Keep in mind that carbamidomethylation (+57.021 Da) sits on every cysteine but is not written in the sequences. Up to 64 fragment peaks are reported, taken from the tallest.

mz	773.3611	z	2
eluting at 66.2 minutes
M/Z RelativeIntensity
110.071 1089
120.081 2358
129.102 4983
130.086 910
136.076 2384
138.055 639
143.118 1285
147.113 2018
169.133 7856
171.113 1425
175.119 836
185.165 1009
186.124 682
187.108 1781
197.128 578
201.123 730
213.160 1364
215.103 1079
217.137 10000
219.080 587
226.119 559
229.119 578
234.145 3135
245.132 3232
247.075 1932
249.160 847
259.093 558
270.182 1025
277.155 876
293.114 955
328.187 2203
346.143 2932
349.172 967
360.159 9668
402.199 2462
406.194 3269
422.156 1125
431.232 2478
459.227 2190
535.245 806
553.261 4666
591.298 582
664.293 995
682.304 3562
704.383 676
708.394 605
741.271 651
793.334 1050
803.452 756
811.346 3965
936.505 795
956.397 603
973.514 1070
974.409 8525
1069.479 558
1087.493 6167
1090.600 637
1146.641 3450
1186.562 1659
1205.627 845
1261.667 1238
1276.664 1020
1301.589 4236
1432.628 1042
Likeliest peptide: IMDVLYEEFGDSK
Posterior probability: 99%
Mods: none
Theoretical neutral mass: 1544.7069 Da
Precursor error: +0.5 ppm
Neutral mass: 1544.708 Da
Order not shown by the fragments: none
Annotated peaks: 147.113 y1 +K, 234.145 y2 +S, 349.172 y3 +D, 406.194 y4 +G, 553.261 y5 +F, 682.304 y6 +E, 811.346 y7 +E, 974.409 y8 +Y, 1087.493 y9 +L, 1186.562 y10 +V, 1301.589 y11 +D, 1432.628 y12 +M, 245.132 b2 +IM, 360.159 b3 +D, 459.227 b4 +V, 129.102 y1-H2O, 130.086 y1-NH3, 664.293 y6-H2O, 793.334 y7-H2O, 956.397 y8-H2O, 1069.479 y9-H2O, 217.137 a2, 431.232 a4, 185.165 int. VL-CO, 187.108 int. DV-CO, 213.160 int. VL, 215.103 int. DV, 219.080 int. MD-CO, 247.075 int. MD, 249.160 int. LY-CO, 259.093 int. EE, 277.155 int. LY, 293.114 int. YE, 328.187 int. DVL, 346.143 int. MDV, 422.156 int. YEE, 120.081 imm(F), 136.076 imm(Y)

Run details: Digestion was done with trypsin. Tandem mass spectra were obtained on Orbitrap Exploris 480 by means of HCD fragmentation.